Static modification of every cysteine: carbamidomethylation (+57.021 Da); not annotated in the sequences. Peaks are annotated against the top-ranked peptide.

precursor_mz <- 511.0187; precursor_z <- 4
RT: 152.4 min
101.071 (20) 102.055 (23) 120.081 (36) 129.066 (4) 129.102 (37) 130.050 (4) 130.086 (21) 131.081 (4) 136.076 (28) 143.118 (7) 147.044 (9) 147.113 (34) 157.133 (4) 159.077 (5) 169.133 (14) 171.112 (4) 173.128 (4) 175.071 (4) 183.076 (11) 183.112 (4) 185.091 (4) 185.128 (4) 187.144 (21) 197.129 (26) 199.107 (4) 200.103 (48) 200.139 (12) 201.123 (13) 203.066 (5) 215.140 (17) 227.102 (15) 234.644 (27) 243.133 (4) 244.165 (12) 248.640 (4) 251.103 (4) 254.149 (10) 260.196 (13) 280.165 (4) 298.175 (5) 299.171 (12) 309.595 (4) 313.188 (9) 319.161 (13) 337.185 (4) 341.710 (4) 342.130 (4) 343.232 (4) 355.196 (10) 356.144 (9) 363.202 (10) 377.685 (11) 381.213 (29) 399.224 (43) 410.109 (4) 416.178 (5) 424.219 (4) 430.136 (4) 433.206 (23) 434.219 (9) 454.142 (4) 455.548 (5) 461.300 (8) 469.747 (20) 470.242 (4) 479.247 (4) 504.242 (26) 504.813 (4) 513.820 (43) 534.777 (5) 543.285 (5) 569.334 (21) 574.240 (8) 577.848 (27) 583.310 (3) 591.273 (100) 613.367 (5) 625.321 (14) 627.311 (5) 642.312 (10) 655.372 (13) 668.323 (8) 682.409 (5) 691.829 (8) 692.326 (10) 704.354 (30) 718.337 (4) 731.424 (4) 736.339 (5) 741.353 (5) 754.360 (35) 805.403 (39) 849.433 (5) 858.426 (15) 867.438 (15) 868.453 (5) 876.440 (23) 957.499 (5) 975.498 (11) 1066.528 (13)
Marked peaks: 101.071 = immonium Q; 102.055 = immonium E; 129.102 = y1-H2O; 130.086 = y1-NH3; 131.081 = int. SA-CO; 143.118 = int. VA-CO; 147.113 = y1; 157.133 = int. IA-CO; 159.077 = int. SA; 169.133 = a2; 171.112 = int. VA; 173.128 = int. VT-CO; 183.112 = int. VT-H2O; 185.128 = int. IA; 187.144 = int. TI-CO; 197.129 = b2; 199.107 = int. TP; 200.103 = int. AQ; 201.123 = int. VT; 215.140 = int. TI; 227.102 = int. PE; 243.133 = int. EI; 280.165 = b3-H2O; 298.175 = b3; 299.171 = int. AQV; 313.188 = int. IAQ; 319.161 = y3; 356.144 = int. PEE; 381.213 = b4-H2O; 399.224 = b4; 416.178 = y4-NH3; 433.206 = y4; 479.247 = y10-H2O++; 504.242 = y5; 543.285 = y11-H2O++; 574.240 = y6-NH3; 591.273 = y6; 625.321 = b6; 668.323 = int. PEEIAQ; 704.354 = y7; 736.339 = b7-H2O; 754.360 = b7; 805.403 = y8; 849.433 = b8-H2O; 858.426 = y9-H2O; 867.438 = b8; 876.440 = y9; 957.499 = y10-H2O; 975.498 = y10; 1066.528 = b10
Interpretation: PVTTPEEIAQVATISANGDK [very high]
Molecular formula: C87H145N23O33
Monoisotopic mass: 2040.0375 Da
Intensity explained: 64%
Bond coverage: 15 of 19
Protein: 60 kDa heat shock protein, mitochondrial (HSPD1, P10809)
Location: 161-180
Residues whose order the peaks leave open: P1-V2, P5-E6, A9-Q10, G18-D19

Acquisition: The sample was obtained from Homo sapiens. Experimental condition: material: colorectal tissue, microdissected cells (FFPE); clinical group: adenoma. Cleaved with trypsin. Precursors were fragmented using HCD.